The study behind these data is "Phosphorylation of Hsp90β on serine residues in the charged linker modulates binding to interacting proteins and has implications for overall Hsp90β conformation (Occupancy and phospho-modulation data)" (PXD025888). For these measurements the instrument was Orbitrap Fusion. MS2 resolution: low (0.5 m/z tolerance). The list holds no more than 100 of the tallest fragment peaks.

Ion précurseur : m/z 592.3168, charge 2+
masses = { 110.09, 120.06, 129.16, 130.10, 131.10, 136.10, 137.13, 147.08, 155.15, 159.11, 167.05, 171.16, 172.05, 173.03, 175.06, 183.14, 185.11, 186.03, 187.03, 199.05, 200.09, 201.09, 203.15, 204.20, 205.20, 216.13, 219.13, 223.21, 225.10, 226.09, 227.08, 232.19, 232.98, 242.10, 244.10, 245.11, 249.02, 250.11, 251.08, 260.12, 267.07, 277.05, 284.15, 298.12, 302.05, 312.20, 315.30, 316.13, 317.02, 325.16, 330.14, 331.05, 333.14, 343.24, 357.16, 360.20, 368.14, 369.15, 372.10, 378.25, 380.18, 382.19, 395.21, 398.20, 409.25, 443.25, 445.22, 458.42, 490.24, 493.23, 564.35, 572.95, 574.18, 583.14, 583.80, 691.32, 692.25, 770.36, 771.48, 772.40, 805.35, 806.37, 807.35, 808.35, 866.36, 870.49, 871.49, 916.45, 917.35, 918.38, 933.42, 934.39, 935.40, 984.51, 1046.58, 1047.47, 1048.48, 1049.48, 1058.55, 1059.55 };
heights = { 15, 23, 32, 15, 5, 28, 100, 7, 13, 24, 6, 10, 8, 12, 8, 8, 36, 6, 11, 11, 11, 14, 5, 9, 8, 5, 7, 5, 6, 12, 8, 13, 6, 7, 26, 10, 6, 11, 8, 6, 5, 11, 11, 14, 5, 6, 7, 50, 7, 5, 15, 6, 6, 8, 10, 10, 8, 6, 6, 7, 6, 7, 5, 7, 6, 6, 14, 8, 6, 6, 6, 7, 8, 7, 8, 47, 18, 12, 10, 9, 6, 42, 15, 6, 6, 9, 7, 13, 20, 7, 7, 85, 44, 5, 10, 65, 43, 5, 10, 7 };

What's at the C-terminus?
R = arginine.

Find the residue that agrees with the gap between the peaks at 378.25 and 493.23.
It works out to 114.98, which fits aspartate (D) (residue mass 115.03).

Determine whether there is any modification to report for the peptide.
Yes, a heavy SILAC label on K1 and a heavy SILAC label on R9.

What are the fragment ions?
  934.39 y7
  1047.47 y8
  316.13 y2
  691.32 y5
  935.40 y7 isotope
  1048.48 y8 isotope
  806.37 y6
  185.11 y1
  120.06 immonium F
  917.35 y7-17
  692.25 y5 isotope
  807.35 y6 isotope
  445.22 y3
  298.12 y2-18
  232.19 b2-18
  250.11 b2
  360.20 b3-18
  378.25 b3
  918.38 y7-17 isotope
  493.23 b4
  167.05 y1-18
  564.35 a5

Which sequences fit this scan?
K[+8.0142]LQDVFEMR[+10.0083], high